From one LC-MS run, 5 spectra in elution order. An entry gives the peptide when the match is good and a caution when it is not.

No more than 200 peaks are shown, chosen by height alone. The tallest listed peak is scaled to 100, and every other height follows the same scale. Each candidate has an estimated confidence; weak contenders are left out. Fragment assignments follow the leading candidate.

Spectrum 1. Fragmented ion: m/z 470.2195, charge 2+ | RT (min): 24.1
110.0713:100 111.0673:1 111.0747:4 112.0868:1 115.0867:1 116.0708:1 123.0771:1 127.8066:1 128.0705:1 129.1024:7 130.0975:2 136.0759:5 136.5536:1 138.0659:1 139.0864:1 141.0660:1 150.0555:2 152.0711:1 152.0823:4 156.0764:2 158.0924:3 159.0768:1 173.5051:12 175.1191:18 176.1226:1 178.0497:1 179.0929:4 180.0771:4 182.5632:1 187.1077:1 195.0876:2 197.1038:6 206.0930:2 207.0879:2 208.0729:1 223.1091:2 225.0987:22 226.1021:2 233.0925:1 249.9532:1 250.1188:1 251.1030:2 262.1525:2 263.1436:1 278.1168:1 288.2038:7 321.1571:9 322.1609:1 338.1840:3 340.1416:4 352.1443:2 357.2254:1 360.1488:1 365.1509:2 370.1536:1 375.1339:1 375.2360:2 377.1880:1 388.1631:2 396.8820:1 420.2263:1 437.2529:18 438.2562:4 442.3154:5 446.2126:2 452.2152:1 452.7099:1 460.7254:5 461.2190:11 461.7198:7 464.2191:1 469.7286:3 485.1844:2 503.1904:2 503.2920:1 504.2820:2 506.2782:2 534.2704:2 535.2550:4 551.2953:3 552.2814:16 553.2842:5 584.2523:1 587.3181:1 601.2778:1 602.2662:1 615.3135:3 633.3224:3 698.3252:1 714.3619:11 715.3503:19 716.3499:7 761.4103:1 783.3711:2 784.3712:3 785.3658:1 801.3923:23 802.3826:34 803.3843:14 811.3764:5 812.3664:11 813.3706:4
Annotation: 175.1191 = y1, 338.1840 = y2, 437.2529 = y3, 552.2814 = y4, 715.3503 = y5, 802.3826 = y6, 225.0987 = b2, 388.1631 = b3, 503.1904 = b4, 602.2662 = b5, 158.0924 = y1-17, 321.1571 = y2-17, 420.2263 = y3-17, 534.2704 = y4-18, 535.2550 = y4-17, 698.3252 = y5-17, 784.3712 = y6-18, 207.0879 = b2-18, 370.1536 = b3-18, 485.1844 = b4-18, 584.2523 = b5-18, 197.1038 = a2, 461.2190 = parent-18^2, 223.1091 = int SY-28, 233.0925 = int SY-18, 251.1030 = int SY, 110.0713 = imm H, 112.0868 = imm R-17, 136.0759 = imm Y, 111.0747 = imm H M+1, 176.1226 = y1 M+1, 226.1021 = b2 M+1, 322.1609 = y2-17 M+1, 438.2562 = y3 M+1, 461.7198 = parent-18^2 M+1, 553.2842 = y4 M+1, 716.3499 = y5 M+1, 803.3843 = y6 M+1
Candidates, best first:
1. HSYN(+0.98)VYR (confidence 0.99)

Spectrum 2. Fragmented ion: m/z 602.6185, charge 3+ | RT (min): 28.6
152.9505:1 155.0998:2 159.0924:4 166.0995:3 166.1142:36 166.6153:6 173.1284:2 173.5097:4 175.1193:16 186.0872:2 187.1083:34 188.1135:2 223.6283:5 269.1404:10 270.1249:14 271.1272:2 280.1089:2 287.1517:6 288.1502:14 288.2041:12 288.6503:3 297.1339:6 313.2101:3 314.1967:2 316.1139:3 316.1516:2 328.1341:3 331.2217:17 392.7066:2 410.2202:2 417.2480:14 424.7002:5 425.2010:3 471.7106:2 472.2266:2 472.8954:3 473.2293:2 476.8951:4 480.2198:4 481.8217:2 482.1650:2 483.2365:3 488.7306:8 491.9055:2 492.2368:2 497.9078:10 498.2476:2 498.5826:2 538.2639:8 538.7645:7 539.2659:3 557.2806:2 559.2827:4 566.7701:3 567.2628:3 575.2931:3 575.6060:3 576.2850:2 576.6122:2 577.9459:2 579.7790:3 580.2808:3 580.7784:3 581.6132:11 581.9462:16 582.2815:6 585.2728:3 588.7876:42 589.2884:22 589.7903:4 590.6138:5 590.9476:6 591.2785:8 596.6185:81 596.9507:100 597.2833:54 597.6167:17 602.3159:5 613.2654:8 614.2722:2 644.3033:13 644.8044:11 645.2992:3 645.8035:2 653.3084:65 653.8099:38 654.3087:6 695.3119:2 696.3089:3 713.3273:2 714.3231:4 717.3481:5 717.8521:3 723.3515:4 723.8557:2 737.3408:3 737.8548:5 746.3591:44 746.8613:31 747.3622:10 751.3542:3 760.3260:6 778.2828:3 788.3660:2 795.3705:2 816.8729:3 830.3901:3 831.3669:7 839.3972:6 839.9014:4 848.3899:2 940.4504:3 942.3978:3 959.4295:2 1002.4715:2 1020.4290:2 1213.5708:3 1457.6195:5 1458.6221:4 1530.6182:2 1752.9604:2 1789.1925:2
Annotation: 175.1193 = y1, 331.2217 = y2, 166.1142 = y2^2, 223.6283 = y3^2, 575.2931 = y4, 288.1502 = y4^2, 848.3899 = y7, 424.7002 = y7^2, 488.7306 = y8^2, 538.2639 = y9^2, 588.7876 = y10^2, 653.3084 = y11^2, 746.3591 = y12^2, 497.9078 = y12^3, 839.3972 = y13^2, 313.2101 = y2-18, 314.1967 = y2-17, 557.2806 = y4-18, 760.3260 = y6-17, 831.3669 = y7-17, 959.4295 = y8-17, 480.2198 = y8-17^2, 579.7790 = y10-18^2, 644.3033 = y11-18^2, 297.1339 = b2-18, 483.2365 = b3-18, 613.2654 = b4-17, 713.3273 = b5-18, 940.4504 = b7-18, 1457.6195 = b12-18, 287.1517 = a2, 596.6185 = parent-18^3, 596.9507 = parent-17^3, 316.1516 = int K(+58.01)E, 159.0924 = imm W, 166.6153 = y2^2 M+1, 288.6503 = y4^2 M+1, 425.2010 = y7^2 M+1, 538.7645 = y9^2 M+1, 539.2659 = y9^2 M+2, 580.2808 = y10-18^2 M+1, 580.7784 = y10-18^2 M+2, 589.2884 = y10^2 M+1, 589.7903 = y10^2 M+2, 597.2833 = parent-17^3 M+1, 597.6167 = parent-17^3 M+2, 614.2722 = b4-17 M+1, 644.8044 = y11-18^2 M+1, 653.8099 = y11^2 M+1, 654.3087 = y11^2 M+2, 746.8613 = y12^2 M+1, 747.3622 = y12^2 M+2, 839.9014 = y13^2 M+1, 1458.6221 = b12-18 M+1
Candidates, best first:
1. QWK(+58.01)ETVQASDEDRR (confidence 0.75)

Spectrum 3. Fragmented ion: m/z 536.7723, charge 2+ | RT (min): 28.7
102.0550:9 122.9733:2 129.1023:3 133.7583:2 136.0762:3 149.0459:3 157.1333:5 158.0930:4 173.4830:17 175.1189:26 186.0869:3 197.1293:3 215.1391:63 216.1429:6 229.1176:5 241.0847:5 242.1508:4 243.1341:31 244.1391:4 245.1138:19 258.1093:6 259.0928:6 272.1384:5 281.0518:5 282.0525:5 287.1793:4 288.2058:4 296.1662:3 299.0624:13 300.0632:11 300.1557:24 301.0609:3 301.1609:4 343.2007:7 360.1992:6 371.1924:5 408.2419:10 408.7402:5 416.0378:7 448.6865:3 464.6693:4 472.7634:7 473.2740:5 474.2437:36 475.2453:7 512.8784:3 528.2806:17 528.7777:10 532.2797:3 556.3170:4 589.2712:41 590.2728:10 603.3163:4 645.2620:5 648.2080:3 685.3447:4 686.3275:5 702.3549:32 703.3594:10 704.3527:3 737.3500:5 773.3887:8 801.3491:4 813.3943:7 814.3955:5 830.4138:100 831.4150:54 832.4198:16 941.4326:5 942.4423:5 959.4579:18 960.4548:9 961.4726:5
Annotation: 175.1189 = y1, 360.1992 = y3, 474.2437 = y4, 589.2712 = y5, 702.3549 = y6, 773.3887 = y7, 830.4138 = y8, 959.4579 = y9, 243.1341 = b2, 300.1557 = b3, 371.1924 = b4, 158.0930 = y1-17, 272.1384 = y2-17, 813.3943 = y8-17, 215.1391 = a2, 343.2007 = a4, 186.0869 = int NA, 229.1176 = int LD, 242.1508 = int GAL, 258.1093 = int EGA, 102.0550 = imm E, 216.1429 = a2 M+1, 244.1391 = b2 M+1, 301.1609 = b3 M+1, 475.2453 = y4 M+1, 590.2728 = y5 M+1, 703.3594 = y6 M+1, 814.3955 = y8-17 M+1, 831.4150 = y8 M+1, 832.4198 = y8 M+2, 960.4548 = y9 M+1
Candidates, best first:
1. LEGALDNANR (confidence 0.99)

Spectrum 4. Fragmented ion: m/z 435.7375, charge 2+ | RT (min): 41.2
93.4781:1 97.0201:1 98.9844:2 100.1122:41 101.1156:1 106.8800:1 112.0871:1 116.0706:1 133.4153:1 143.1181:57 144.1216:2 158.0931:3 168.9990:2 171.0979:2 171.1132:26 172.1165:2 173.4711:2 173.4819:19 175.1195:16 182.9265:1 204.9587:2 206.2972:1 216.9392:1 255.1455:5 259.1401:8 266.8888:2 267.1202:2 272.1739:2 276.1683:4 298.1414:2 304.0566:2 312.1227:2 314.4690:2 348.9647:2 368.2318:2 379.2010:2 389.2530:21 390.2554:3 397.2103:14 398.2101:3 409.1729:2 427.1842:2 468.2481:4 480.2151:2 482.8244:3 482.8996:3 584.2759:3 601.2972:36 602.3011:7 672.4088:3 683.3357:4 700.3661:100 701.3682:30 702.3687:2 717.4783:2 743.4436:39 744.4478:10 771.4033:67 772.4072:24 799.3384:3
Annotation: 175.1195 = y1, 276.1683 = y2, 389.2530 = y3, 601.2972 = y5, 700.3661 = y6, 771.4033 = y7, 171.1132 = b2, 158.0931 = y1-17, 259.1401 = y2-17, 584.2759 = y5-17, 683.3357 = y6-17, 143.1181 = a2, 312.1227 = int VD(-18.01)D, 427.1842 = int D(-18.01)DLT, 112.0871 = imm R-17, 144.1216 = a2 M+1, 172.1165 = b2 M+1, 390.2554 = y3 M+1, 602.3011 = y5 M+1, 701.3682 = y6 M+1, 702.3687 = y6 M+2, 772.4072 = y7 M+1
Candidates, best first:
1. VAVD(-18.01)DLTR (confidence 0.45)
2. VAVDD(-18.01)LTR (confidence 0.45)
These differ only in where the modification sits.

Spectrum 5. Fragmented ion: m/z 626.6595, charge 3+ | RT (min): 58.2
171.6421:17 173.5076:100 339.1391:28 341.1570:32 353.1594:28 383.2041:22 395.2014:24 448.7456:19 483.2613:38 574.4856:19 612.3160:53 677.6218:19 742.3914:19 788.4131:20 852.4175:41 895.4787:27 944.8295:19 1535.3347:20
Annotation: 395.2014 = y3, 852.4175 = y7, 483.2613 = b4, 612.3160 = b5, 742.3914 = b13^2, 895.4787 = b8-18
Candidates, best first:
1. (+27.99)-RQVAELTSITDQLTM(+15.99)K (confidence 0.35)

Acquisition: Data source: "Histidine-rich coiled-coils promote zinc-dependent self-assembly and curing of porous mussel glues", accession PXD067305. Sample source (organism): Mytilus edulis. Protease: trypsin. Mass spectrometer used: Orbitrap Fusion.